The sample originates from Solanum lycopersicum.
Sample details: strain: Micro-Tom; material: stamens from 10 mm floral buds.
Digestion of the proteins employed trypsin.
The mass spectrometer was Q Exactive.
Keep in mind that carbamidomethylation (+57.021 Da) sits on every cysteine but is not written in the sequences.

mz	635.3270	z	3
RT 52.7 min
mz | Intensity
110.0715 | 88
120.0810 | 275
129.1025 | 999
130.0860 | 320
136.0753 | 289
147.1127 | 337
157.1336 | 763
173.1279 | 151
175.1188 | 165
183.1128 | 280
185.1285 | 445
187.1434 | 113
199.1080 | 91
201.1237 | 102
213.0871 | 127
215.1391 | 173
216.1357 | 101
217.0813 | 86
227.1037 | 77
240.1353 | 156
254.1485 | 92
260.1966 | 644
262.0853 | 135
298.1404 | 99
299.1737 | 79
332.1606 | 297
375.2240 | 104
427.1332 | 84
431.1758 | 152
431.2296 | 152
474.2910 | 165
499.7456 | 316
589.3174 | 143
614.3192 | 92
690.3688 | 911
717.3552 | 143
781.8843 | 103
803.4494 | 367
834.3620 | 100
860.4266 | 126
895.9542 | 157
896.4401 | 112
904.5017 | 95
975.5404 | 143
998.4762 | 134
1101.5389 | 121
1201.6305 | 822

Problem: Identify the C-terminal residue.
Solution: Lysine, written K.

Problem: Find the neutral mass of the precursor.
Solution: Take the m/z, subtract 1.00728, multiply what remains by 3, and you get 1902.959 Da.

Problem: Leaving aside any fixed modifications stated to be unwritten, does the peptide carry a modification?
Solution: Yes. To report: oxidation on M4.

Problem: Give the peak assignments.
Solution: y1-H2O = 129.1025; y1-NH3 = 130.0860; y1 = 147.1127; a2 = 157.1336; b2 = 185.1285; internal-TI-CO = 187.1434; internal-PE-CO = 199.1080; internal-TI = 215.1391; internal-TD = 217.0813; internal-PE = 227.1037; y2 = 260.1966; internal-NM(+15.99) = 262.0853; internal-PEA = 298.1404; b3 = 299.1737; y3 = 375.2240; internal-TDVD = 431.1758; y4 = 474.2910; y5 = 589.3174; y6 = 690.3688; y7 = 803.4494; y15^2 = 860.4266; y16^2 = 895.9542; y8 = 904.5017; y9 = 975.5404; b10 = 1101.5389; y11 = 1201.6305

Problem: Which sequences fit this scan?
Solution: IANM(+15.99)EKPEATITDVDLK
Assignment confidence: confident
Competing matches: -

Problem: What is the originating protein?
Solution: Late embryogenesis (Lea)-like protein (LEA14, Q40159), residues 15 to 31 (not unique: other genes encoding it, 1).

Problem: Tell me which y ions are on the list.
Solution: y1, y2, y3, y4, y5, y6, y7, y8, y9, y11, y15 and y16.